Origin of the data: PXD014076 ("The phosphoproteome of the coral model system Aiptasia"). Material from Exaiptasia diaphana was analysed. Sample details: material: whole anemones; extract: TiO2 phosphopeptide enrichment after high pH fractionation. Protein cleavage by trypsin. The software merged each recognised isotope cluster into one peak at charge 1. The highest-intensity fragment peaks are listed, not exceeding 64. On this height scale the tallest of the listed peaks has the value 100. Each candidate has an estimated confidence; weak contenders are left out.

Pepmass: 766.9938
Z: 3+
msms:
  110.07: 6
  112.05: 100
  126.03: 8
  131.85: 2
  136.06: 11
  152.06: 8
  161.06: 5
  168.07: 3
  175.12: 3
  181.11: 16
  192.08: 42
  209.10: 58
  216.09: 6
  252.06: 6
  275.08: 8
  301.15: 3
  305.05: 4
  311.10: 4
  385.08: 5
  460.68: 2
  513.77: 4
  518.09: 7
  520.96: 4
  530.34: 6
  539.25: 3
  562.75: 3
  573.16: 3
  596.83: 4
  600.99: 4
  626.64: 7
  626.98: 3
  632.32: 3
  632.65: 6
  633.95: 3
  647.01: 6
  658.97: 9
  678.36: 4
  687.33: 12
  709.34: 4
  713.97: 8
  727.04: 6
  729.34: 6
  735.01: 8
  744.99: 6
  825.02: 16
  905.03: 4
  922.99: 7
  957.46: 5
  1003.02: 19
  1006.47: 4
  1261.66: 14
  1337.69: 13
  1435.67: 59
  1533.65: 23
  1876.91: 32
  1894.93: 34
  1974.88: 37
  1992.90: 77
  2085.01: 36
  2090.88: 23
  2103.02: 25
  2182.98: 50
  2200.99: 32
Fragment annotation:
| m/z | ion |
|---|---|
| 175.12 | y1+ +R |
| 530.34 | y4+ +KLN |
| 562.75 | y9++ |
| 2090.88 | y17+ |
| 209.10 | b2+ +HA |
| 687.33 | b6+ |
| 513.77 | y9-H3PO4++ |
| 1992.90 | y17-H3PO4+ |
| 1006.47 | b9-H3PO4+ |
| 539.25 | b10-H3PO4++ |
| 181.11 | a2+ |
| 110.07 | H immonium |
ID: HAPPFHYSS[+79.9663]APNS[+79.9663]TDKLNR (unlikely) or HAPPFHYS[+79.9663]SAPNS[+79.9663]TDKLNR (unlikely) or HAPPFHYSS[+79.9663]APNST[+79.9663]DKLNR (unlikely) or HAPPFHYS[+79.9663]SAPNST[+79.9663]DKLNR (unlikely)
The site of the modification is ambiguous.